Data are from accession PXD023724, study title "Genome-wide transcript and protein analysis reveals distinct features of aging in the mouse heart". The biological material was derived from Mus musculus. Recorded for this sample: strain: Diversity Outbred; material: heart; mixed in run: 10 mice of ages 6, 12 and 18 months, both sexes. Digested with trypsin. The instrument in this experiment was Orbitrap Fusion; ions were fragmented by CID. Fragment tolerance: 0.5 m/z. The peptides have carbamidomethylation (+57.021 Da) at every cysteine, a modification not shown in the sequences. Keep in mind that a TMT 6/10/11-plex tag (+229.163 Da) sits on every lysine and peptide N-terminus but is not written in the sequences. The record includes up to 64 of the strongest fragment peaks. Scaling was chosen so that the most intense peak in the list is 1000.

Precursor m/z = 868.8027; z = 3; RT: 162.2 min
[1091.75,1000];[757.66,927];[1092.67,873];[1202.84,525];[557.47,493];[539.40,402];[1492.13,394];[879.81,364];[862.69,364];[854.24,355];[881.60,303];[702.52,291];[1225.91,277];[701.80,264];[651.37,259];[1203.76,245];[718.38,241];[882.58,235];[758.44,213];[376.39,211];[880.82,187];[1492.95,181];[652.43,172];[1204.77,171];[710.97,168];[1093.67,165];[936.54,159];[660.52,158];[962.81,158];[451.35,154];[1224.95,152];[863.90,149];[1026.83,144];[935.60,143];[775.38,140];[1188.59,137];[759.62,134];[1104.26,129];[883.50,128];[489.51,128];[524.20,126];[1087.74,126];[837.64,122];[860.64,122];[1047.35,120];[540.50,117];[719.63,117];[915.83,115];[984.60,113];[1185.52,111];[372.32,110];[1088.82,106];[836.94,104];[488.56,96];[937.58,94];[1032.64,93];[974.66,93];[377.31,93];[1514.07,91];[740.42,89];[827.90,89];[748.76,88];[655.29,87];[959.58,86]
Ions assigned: [(376.39, "y1 +K"), (539.40, "y2 +Y"), (879.81, "y5 +QLV"), (1091.75, "y7 +PD"), (660.52, "b4"), (860.64, "b6 +VT"), (974.66, "b7 +N"), (1087.74, "b8 +I"), (1202.84, "b9 +D"), (757.66, "b12(2+) +SSD(na)"), (372.32, "a2"), (540.50, "y2 M+1"), (880.82, "y5 M+1"), (1088.82, "b8 M+1"), (1092.67, "y7 M+1"), (1203.76, "b9 M+1")]
Top hit: GLLFVTNIDSSDPDQLVYK + a sodium ion in place of a proton (+21.982 Da) (site open) (90%)
Taxon: Mus musculus
Measured neutral mass: 2603.386 Da